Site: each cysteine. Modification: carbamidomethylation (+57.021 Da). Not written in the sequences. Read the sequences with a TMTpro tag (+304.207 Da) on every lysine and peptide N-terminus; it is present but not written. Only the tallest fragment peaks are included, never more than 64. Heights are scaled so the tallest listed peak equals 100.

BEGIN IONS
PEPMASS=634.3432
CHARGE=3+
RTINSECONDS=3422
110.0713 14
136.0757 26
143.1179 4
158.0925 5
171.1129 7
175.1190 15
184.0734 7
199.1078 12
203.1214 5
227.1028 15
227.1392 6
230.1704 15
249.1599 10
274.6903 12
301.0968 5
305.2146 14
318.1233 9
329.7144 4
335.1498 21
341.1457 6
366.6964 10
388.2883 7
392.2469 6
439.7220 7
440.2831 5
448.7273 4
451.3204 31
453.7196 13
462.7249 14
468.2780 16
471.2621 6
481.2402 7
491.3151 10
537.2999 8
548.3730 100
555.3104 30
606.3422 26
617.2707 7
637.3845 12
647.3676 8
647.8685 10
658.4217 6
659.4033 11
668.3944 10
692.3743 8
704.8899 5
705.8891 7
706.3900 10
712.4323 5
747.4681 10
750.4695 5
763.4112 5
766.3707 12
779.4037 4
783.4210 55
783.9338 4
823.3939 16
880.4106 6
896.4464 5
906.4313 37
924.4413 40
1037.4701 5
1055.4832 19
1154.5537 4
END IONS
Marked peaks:
- 143.1179: int(VA-CO)
- 171.1129: int(VA)
- 274.6903: y2^2+
- 305.2146: tag ion
- 392.2469: b1
- 451.3204: y1
- 491.3151: b2
- 548.3730: y2
- 606.3422: b3
- 658.4217: y3-H2O
- 659.4033: y3-NH3
- 747.4681: y4
- 766.3707: b4
- 823.3939: b5
- 896.4464: a6
- 906.4313: b6-H2O
- 924.4413: b6
- 1037.4701: b7-H2O
- 1055.4832: b7
- 1154.5537: b8
Candidates:
  SVN[+0.9840]CGTMVAQPK - very high
Chemical formula: C68[13C]14H139N17[15N]4O25S2
Calculated monoisotopic mass: 1900.0044 Da
Error: +1.8 ppm
Share of listed intensity explained: 45%
Backbone bonds with an ion: 10 of 11
From protein: Septin (Septin7, E9Q1G8)
Taxon: Mus musculus
Order not shown by the fragments: A9-Q10

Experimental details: Species in the dataset: Acyrthosiphon pisum and Mus musculus. Conditions of this sample: material: tissue membrane protein fraction (pooled TMT mix of six tissues); tmt channels: kidney, heart, brain, liver, brown adipose tissue, white adipose tissue (2 replicates each), tissue mixture; extract: SDC-ACE enriched de-palmitoylated peptides; method: TMTpro labelling, high pH RP fractionation, Orbitrap Exploris 480, HCD; fraction: high pH fraction 04. The protease used was trypsin. Dissociation method: HCD.